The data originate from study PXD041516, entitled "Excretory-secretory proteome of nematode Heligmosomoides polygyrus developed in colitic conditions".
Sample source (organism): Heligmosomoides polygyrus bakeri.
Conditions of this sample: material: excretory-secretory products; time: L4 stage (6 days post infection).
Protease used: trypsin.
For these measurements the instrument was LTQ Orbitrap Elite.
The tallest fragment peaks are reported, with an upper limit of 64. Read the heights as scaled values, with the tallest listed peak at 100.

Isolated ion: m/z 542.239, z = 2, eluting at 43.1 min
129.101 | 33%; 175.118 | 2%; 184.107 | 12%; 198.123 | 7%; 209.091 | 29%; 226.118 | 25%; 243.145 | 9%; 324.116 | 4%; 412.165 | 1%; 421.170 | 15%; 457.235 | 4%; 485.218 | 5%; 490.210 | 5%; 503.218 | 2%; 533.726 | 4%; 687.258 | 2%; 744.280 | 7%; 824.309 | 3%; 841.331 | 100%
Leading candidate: NKPGSFEC[Methylthio]R - secure
Chemical formula: C44H70N14O14S2
Calculated monoisotopic mass: 1082.4637 Da
Explained intensity: 65%
Observed mass: 1082.463 Da
Fragment matches:
- y1, 175.118
- y2, 324.116
- y5, 687.258
- y6, 744.280
- y7, 841.331
- y7++, 421.170
- y8++, 485.218
- b2, 243.145
- y7-NH3, 824.309
- y7-H2O++, 412.165
- b2-NH3, 226.118
- prec-NH3++, 533.726